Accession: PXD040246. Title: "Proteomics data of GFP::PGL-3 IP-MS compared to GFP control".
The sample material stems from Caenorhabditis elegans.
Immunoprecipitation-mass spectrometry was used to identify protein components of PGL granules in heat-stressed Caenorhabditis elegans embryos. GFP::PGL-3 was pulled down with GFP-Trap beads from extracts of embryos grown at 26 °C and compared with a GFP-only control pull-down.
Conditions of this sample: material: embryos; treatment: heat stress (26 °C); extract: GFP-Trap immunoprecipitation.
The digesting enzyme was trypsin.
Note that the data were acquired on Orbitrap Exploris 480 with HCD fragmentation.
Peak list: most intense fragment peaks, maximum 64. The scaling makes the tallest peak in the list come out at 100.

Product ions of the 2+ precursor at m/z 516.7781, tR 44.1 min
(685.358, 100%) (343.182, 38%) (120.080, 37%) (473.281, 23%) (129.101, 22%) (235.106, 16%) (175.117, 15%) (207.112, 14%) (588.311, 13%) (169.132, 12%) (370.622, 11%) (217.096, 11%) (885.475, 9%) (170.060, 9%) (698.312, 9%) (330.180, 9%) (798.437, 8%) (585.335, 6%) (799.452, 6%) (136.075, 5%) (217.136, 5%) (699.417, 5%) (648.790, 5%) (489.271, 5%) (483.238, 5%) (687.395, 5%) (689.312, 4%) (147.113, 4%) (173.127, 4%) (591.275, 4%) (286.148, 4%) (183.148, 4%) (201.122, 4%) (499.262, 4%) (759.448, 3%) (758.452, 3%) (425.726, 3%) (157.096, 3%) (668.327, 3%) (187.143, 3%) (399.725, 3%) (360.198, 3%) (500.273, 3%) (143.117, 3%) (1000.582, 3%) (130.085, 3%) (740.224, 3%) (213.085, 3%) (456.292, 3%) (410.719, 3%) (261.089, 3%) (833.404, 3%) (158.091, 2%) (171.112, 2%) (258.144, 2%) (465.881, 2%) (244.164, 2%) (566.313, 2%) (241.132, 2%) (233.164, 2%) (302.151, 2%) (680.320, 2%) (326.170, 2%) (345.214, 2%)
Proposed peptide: FSLPDLNAR
Estimated probability: 99%
Next best: nothing close
Theoretical neutral mass: 1031.5400 Da | Precursor mass error: +1.6 ppm | Intensity explained: 62% | Bonds covered: 7 of 8 | Protein match: Tat-binding homolog 7 (lex-1, P54816) | Position in protein: 561-569 | Order not fixed by the main ion series: N7-A8
Interpreted peaks:
(685.358, 100%)[y6] (343.182, 38%)[y6(2+)] (120.080, 37%)[F immonium] (473.281, 23%)[y4] (129.101, 22%)[unassigned] (235.106, 16%)[b2] (175.117, 15%)[y1] (207.112, 14%)[a2] (588.311, 13%)[y5] (169.132, 12%)[unassigned] (370.622, 11%)[unassigned] (217.096, 11%)[b2-H2O] (885.475, 9%)[y8] (170.060, 9%)[unassigned] (698.312, 9%)[unassigned] (330.180, 9%)[b3-H2O] (798.437, 8%)[y7] (585.335, 6%)[unassigned] (799.452, 6%)[unassigned] (136.075, 5%)[unassigned] (217.136, 5%)[unassigned] (699.417, 5%)[unassigned] (648.790, 5%)[unassigned] (489.271, 5%)[unassigned] (483.238, 5%)[unassigned] (687.395, 5%)[unassigned] (689.312, 4%)[unassigned] (147.113, 4%)[unassigned] (173.127, 4%)[internal SL-CO] (591.275, 4%)[unassigned] (286.148, 4%)[y5-NH3(2+)] (183.148, 4%)[unassigned] (201.122, 4%)[internal SL] (499.262, 4%)[unassigned] (759.448, 3%)[unassigned] (758.452, 3%)[unassigned] (425.726, 3%)[unassigned] (157.096, 3%)[unassigned] (668.327, 3%)[y6-NH3] (187.143, 3%)[unassigned] (399.725, 3%)[y7(2+)] (360.198, 3%)[y3] (500.273, 3%)[unassigned] (143.117, 3%)[unassigned] (1000.582, 3%)[unassigned] (130.085, 3%)[unassigned] (740.224, 3%)[unassigned] (213.085, 3%)[internal PD] (456.292, 3%)[unassigned] (410.719, 3%)[unassigned] (261.089, 3%)[unassigned] (833.404, 3%)[unassigned] (158.091, 2%)[y1-NH3] (171.112, 2%)[unassigned] (258.144, 2%)[unassigned] (465.881, 2%)[unassigned] (244.164, 2%)[unassigned] (566.313, 2%)[unassigned] (241.132, 2%)[unassigned] (233.164, 2%)[unassigned] (302.151, 2%)[unassigned] (680.320, 2%)[unassigned] (326.170, 2%)[internal LPD] (345.214, 2%)[unassigned]